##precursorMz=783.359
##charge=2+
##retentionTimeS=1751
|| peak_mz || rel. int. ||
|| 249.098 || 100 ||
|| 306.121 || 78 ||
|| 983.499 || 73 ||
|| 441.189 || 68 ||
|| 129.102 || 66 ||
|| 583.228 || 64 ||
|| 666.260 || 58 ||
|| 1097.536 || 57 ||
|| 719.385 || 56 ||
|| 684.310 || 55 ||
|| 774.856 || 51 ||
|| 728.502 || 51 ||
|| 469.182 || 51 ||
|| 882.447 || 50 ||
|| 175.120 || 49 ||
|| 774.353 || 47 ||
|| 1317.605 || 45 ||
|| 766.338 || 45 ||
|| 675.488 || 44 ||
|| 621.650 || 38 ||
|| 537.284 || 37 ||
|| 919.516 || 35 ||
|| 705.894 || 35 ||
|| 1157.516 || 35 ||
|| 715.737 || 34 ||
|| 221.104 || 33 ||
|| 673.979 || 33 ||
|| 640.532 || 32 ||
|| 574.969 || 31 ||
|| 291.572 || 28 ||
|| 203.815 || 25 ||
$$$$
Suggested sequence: [-17.0265]-QHGYNTVVM[+15.9949]GASFR (confidence 0.99)
Modified residues: cyclisation to pyroglutamate on the N-terminus and oxidation on M9
Molecular formula: C68H100N20O21S
Theoretical neutral mass: 1564.7093 Da
Explained intensity: 67%
Backbone bonds with an ion: 9 of 13
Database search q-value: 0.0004
Residues whose order the peaks leave open: Q1-H2, G10-A11, S12-F13
Matched peaks: 175.120 = y1, 537.284 = y5, 684.310 = y6, 882.447 = y8, 983.499 = y9, 1097.536 = y10, 1317.605 = y12, 249.098 = b2, 306.121 = b3, 469.182 = b4, 583.228 = b5, 1157.516 = b11, 719.385 = y7-CH4SO, 666.260 = b6-H2O, 221.104 = a2, 441.189 = a4, 774.353 = precursor-H2O++, 774.856 = precursor-NH3++

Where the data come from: Protease used: trypsin. Spectra were acquired by HCD fragmentation; the instrument was LTQ Orbitrap Elite.